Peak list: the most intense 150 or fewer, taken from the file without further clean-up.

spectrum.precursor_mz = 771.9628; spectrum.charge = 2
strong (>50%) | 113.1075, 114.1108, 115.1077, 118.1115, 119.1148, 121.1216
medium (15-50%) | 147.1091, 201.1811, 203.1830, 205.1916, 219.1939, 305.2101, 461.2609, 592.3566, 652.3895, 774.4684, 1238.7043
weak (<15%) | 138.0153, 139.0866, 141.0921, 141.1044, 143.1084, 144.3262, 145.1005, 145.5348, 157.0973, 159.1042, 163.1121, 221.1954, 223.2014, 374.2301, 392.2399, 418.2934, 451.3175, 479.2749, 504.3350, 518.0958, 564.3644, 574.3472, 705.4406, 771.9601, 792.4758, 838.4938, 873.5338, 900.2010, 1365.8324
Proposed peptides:
- [+304.2054]-SSLLSVSNK[+304.2054] - high
Calculated monoisotopic mass: 1541.9238 Da
Matched intensity: 72%
Bond coverage: 7 of 8
Observed mass: 1541.911 Da
Peak assignments:
| m/z | ion |
|---|---|
| 113.1075 | reporter |
| 114.1108 | reporter |
| 115.1077 | reporter |
| 118.1115 | reporter |
| 119.1148 | reporter |
| 121.1216 | reporter |
| 305.2101 | intact tag |
| 392.2399 | b1 |
| 451.3175 | y1 |
| 461.2609 | b2-H2O |
| 479.2749 | b2 |
| 564.3644 | a3 |
| 574.3472 | b3-H2O |
| 592.3566 | b3 |
| 652.3895 | y3 |
| 705.4406 | b4 |
| 771.9601 | precursor++ |
| 774.4684 | b5-H2O |
| 792.4758 | b5 |
| 838.4938 | y5 |
| 873.5338 | b6-H2O |

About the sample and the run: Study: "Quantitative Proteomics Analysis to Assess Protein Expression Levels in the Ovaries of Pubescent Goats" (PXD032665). Origin (species): Capra hircus. The peptides come from proteins digested with trypsin. Spectra from Q Exactive HF.